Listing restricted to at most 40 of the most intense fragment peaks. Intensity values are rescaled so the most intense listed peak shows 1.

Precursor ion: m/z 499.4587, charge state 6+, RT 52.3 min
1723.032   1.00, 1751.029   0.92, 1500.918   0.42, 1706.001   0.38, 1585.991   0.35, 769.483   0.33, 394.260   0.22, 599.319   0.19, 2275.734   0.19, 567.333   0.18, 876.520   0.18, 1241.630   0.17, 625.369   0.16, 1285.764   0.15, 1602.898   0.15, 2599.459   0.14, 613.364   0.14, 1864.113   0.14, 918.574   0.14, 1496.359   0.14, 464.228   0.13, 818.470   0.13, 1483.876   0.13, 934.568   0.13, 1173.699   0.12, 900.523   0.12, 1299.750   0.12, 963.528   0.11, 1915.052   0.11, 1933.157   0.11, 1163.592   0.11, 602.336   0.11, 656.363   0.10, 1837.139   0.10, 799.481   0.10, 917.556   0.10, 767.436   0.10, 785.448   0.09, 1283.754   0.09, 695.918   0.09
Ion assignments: {"599.319": "y5", "394.260": "b6^2", "934.568": "b7", "1500.918": "b12", "1751.029": "b14", "1864.113": "b15", "1602.898": "y13-NH3", "769.483": "b6-H2O", "917.556": "b7-NH3", "1483.876": "b12-NH3", "1933.157": "b16-H2O", "1723.032": "a14", "1496.359": "parent^2", "567.333": "int(PGRQK)"}
Call: RRAKFKFPGRQKIHISKKWGFTKF
Est. probability: 0.90
Also possible: none
Chemical formula: C143H223N43O28 | Intensity explained: 53% | Bonds covered: 6 of 23 | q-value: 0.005 | Neutral mass: 2990.709 Da

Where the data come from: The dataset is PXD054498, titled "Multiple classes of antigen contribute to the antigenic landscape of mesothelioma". Sample: Homo sapiens. Recorded for this sample: material: pleural effusion cells; clinical group: epithelioid malignant pleural mesothelioma; extract: HLA class I peptides (W6/32 immunoprecipitation). Protease treatment was omitted before the peptides were measured. Data acquired on Bruker Daltonics timsTOF series.